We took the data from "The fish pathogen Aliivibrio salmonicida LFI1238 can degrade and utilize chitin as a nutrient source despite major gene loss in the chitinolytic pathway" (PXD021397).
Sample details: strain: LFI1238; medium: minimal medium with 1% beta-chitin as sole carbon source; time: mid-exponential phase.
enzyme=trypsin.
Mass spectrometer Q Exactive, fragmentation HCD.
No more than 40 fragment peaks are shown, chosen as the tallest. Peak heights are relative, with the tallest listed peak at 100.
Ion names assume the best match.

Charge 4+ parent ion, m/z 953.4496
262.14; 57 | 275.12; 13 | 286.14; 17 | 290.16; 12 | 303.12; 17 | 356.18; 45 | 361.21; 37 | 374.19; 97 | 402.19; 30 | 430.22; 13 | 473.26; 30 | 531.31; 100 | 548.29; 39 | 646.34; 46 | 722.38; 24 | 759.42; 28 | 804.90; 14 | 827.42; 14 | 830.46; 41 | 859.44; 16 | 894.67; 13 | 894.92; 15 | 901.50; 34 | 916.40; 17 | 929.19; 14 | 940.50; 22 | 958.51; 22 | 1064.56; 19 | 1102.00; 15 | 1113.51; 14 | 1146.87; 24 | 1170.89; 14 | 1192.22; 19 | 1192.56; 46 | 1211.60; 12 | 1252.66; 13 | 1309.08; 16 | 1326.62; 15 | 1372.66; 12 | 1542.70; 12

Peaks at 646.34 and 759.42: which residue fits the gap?
gap=113.08; residue=leucine or isoleucine (L/I); residue mass=113.08

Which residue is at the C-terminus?
K = lysine.

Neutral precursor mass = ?
3809.769 Da, the result of (m/z minus 1.00728) times 4.

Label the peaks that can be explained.
262.14 (y2); 275.12 (HH internal); 286.14 (GDI internal); 356.18 (b3-18); 361.21 (y3); 374.19 (b3); 473.26 (b4); 531.31 (y5); 548.29 (b10(2+)); 646.34 (y6); 759.42 (y7); 804.90 (b15(2+)); 827.42 (b8-18); 830.46 (y8); 901.50 (y9); 940.50 (b9-18); 958.51 (b9); 1064.56 (y10); 1102.00 (y20(2+)); 1113.51 (y31(3+)); 1192.22 (y33(3+)); 1192.56 (y33(3+) M+1); 1211.60 (y11); 1309.08 (y24(2+)); 1326.62 (y12); 1542.70 (y14)

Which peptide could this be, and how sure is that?
VHHVAEATLHVNQGDIHAHSDSEDM[+15.9949]YAAIDGLVDK [secure, 99%]

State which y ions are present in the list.
y2, y3, y5, y6, y7, y8, y9, y10, y11, y12, y14, y20, y24, y31 and y33.

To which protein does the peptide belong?
Ribosome hibernation promoting factor (VSAL_I0497, B6EMA1), residues 46 to 80.